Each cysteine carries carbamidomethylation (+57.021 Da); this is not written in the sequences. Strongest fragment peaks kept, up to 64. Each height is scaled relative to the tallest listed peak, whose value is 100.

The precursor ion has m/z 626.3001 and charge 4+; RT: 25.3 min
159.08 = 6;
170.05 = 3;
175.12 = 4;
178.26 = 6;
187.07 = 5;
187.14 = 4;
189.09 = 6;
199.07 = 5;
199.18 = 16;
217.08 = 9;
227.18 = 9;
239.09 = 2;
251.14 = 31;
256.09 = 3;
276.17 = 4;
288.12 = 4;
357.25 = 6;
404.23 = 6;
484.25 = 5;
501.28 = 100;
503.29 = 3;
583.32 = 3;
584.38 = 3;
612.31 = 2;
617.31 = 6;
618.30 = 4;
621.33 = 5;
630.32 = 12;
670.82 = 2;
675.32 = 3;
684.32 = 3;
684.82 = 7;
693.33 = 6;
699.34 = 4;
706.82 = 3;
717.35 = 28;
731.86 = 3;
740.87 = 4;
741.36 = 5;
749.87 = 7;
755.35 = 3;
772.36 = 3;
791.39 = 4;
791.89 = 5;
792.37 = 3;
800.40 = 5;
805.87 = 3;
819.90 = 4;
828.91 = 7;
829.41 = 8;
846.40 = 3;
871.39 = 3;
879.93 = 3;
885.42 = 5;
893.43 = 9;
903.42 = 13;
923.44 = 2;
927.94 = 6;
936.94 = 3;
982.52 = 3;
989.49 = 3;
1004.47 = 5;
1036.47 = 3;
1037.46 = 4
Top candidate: IISSHGCKVDNSSLTGESEPQTR
Est. probability: 99%
Other candidates: none close
Chemical formula: C101H168N32O40S | Intensity explained: 81% | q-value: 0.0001 | Species: Mus musculus | Neutral mass: 2501.171 Da
Marked peaks:
* 175.12 = y1
* 276.17 = y2
* 404.23 = y3
* 501.28 = y4
* 251.14 = y4^2
* 630.32 = y5
* 717.35 = y6
* 846.40 = y7
* 903.42 = y8
* 1004.47 = y9
* 227.18 = b2
* 755.35 = b7
* 982.52 = b9
* 693.33 = b13^2
* 749.87 = b14^2
* 800.40 = b15^2
* 828.91 = b16^2
* 893.43 = b17^2
* 936.94 = b18^2
* 484.25 = y4-NH3
* 612.31 = y5-H2O
* 699.34 = y6-H2O
* 885.42 = y8-H2O
* 684.32 = b13-H2O^2
* 684.82 = b13-NH3^2
* 740.87 = b14-H2O^2
* 741.36 = b14-NH3^2
* 791.39 = b15-H2O^2
* 791.89 = b15-NH3^2
* 819.90 = b16-H2O^2
* 927.94 = b18-H2O^2
* 199.18 = a2
* 159.08 = int(TG)
* 187.07 = int(GE)
* 189.09 = int(ES-CO)
* 199.07 = int(ES-H2O)
* 217.08 = int(ES)
* 288.12 = int(TGE)
* 829.41 = b16^2+i

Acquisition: The biological material was derived from Mus musculus. Sample details: material: brain; time: adult; extract: 80S ribosome (monosome) proteins. Proteins were proteolysed with trypsin. How were the spectra acquired? On Orbitrap Fusion Lumos, using HCD.